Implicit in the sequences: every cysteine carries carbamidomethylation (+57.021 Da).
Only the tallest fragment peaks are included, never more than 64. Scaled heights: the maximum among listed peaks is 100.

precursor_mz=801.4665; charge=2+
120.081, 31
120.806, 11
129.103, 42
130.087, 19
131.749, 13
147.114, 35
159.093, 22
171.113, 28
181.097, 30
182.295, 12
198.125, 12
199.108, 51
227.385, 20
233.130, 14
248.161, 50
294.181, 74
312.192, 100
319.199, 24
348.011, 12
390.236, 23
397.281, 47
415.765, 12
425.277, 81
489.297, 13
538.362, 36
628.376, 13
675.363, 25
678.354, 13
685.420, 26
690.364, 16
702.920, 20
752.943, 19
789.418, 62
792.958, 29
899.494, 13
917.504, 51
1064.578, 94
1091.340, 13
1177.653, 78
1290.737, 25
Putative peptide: PTLLLFKNGEVAATK
Estimated confidence: 99%
Runners-up: -
Mods: none; Calculated monoisotopic mass: 1600.9188 Da; Share of listed intensity explained: 84%; Cleavages seen: 13 of 14; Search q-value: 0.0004; Source protein: Thioredoxin 1 (trxA, P0AA27); Position in protein: 77-91; Taxon: Escherichia coli; Observed mass: 1600.918 Da
Fragment assignments:
147.114  y_1
248.161  y_2
319.199  y_3
390.236  y_4
489.297  y_5
675.363  y_7
789.418  y_8
917.504  y_9
1064.578  y_10
1177.653  y_11
1290.737  y_12
752.943  y_14++
199.108  b_2
312.192  b_3
425.277  b_4
538.362  b_5
685.420  b_6
129.103  y_1-H2O
130.087  y_1-NH3
899.494  y_9-H2O
181.097  b_2-H2O
294.181  b_3-H2O
171.113  a_2
397.281  a_4
792.958  prec-NH3++
120.081  imm F

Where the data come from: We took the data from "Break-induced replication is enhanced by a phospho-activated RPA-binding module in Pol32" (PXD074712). Species listed for the study: Escherichia coli and Saccharomyces cerevisiae. Conditions of this sample: material: recombinant Trx-Pol32 RBM (aa 248-264) fusion protein expressed in E. coli; treatment: in vitro kinase reaction with TAP-tagged Cdc7. Digestion of the proteins employed trypsin. Fragmentation by HCD; spectra measured on Orbitrap Exploris 480.